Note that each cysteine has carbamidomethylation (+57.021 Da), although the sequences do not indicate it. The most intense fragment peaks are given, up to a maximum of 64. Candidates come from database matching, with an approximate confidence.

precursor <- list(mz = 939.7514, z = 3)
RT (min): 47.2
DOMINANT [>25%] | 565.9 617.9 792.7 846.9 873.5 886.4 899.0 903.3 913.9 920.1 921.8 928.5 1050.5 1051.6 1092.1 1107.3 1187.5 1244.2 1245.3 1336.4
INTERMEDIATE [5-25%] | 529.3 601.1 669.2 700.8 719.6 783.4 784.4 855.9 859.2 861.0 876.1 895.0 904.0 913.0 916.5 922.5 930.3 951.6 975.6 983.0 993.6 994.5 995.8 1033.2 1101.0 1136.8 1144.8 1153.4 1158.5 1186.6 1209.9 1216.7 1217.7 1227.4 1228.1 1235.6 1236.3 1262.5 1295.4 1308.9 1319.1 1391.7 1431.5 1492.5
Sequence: SNENGDTPN[+0.9840]HPMGQTELSDGQLEAFK
Assignment confidence: 45%
Not ruled out: SNEN[+0.9840]GDTPNHPMGQTELSDGQLEAFK - 40%
The fragments leave the site open.
Precursor neutral mass: 2816.232 Da
Marked peaks under the best match:
- 1050.5: y19(2+)
- 792.7: y7
- 1336.4: b25(2+)
- 846.9: b16-H2O(2+)
- 1244.2: y23(2+)
- 876.1: y16(2+)
- 994.5: y9
- 1227.4: b23(2+)
- 1101.0: y20(2+)
- 930.3: b9
- 855.9: b16(2+)
- 1308.9: y24(2+)
- 1262.5: b24(2+)
- 1295.4: b12
- 1158.5: y21(2+)

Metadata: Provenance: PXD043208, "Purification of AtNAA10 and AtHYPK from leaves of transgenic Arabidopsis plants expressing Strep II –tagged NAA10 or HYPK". The material is from Arabidopsis thaliana. Leaf proteins extracted in Tris buffer, Strep-Tactin XT affinity purification, biotin elution, SDS-PAGE whole-lane in-gel trypsin digestion; nanoLC C18 60 min gradient, Q Exactive HF data-dependent MS/MS, Proteome Discoverer Sequest HT. The sample: material: leaf; time: 6 weeks after germination; medium: soil, short-day; extract: Strep-Tactin XT affinity pull-down eluate. The digest was prepared with trypsin. Instrument and fragmentation method: Q Exactive HF, CID. Fragments were measured at unit resolution, so match them within 0.5 m/z.